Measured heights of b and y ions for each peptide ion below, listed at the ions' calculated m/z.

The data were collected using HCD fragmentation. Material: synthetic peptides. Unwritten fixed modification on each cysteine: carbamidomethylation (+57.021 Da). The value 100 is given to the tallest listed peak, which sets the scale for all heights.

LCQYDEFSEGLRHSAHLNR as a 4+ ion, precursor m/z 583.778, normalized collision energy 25
175.119	8	y1+
274.122	68	b2+
402.181	14	b3+
402.246	6	y3+
459.576	8	y12+++
495.771	5	y8++
508.599	11	y13+++
551.613	12	y14+++
580.823	15	y10++
589.956	25	y15+++
644.310	79	y16+++
681.983	69	b17+++
686.996	100	y17+++
688.861	34	y12++
740.340	71	y18+++
762.395	17	y13++
826.916	8	y14++
884.430	21	y15++
965.961	10	y16++

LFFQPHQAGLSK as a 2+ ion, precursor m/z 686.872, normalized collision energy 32
147.113	22	y1+
234.145	15	y2+
261.160	63	b2+
347.229	1	y3+
370.706	6	y7++
404.250	6	y4+
408.228	14	b3+
419.233	19	y8++
475.287	12	y5+
483.262	1	y9++
536.287	2	b4+
556.796	12	y10++
603.346	14	y6+
630.330	7	y11++
633.340	1	b5+
740.405	15	y7+
770.398	1	b6+
837.458	100	y8+
898.457	3	b7+
965.516	5	y9+
969.494	1	b8+
1026.516	4	b9+
1112.585	19	y10+
1139.600	2	b10+

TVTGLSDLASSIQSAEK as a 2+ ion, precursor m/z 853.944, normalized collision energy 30
147.113	16	y1+
201.123	70	b2+
276.155	11	y2+
302.171	13	b3+
359.193	26	b4+
434.225	34	y4+
472.277	14	b5+
562.283	19	y5+
675.367	12	y6+
753.886	18	y15++
762.399	23	y7+
849.431	92	y8+
920.468	95	y9+
1033.552	51	y10+
1148.579	50	y11+
1235.611	100	y12+
1348.695	23	y13+
1405.717	31	y14+
1506.765	33	y15+